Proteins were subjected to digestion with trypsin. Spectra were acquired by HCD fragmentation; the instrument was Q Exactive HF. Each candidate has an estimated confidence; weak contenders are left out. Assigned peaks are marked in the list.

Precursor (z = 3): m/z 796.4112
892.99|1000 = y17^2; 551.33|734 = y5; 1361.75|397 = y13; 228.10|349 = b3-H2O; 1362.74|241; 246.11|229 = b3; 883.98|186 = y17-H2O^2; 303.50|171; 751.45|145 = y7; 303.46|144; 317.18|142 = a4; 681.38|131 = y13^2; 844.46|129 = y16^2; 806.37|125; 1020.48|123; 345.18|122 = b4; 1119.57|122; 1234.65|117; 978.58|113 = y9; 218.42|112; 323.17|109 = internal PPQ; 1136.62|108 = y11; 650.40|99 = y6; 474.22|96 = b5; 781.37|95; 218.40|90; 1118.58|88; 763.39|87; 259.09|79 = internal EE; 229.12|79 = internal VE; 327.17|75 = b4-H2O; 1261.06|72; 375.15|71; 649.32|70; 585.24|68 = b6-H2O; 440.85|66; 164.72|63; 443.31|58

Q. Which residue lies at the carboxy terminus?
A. Lysine, symbol K.

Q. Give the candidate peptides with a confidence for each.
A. SSAVEEPPQTPQSANLTVPGHLK
Assignment confidence: 0.99

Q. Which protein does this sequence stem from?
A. Golgi-specific brefeldin A-resistance guanine nucleotide exchange factor 1 (garz, A1Z8W8), residues 243 to 265.